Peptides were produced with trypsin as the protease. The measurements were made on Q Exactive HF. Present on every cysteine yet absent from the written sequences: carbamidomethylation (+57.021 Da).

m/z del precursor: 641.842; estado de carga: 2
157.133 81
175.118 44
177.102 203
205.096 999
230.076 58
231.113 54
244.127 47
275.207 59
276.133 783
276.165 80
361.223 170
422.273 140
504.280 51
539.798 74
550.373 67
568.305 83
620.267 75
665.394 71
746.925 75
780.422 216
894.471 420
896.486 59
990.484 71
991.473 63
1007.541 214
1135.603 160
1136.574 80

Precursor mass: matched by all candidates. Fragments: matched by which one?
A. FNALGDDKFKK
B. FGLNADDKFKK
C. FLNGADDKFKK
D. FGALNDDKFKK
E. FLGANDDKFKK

It's D: FGALNDDKFKK. Matched b and y fragment ions: 8 for A, 10 for B, 8 for C, 14 for D and 9 for E.

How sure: 99%
Fragment assignments: 275.207 is y2 +KK | 422.273 is y3 +F | 550.373 is y4 +K | 665.394 is y5 +D | 780.422 is y6 +D | 894.471 is y7 +N | 1007.541 is y8 +L | 504.280 is y8^2 | 539.798 is y9^2 +A | 1135.603 is y10 +G | 568.305 is y10^2 | 205.096 is b2 +FG | 276.133 is b3 +A | 1136.574 is b10 | 990.484 is b9-18 | 177.102 is a2 | 230.076 is int ND | 244.127 is int DK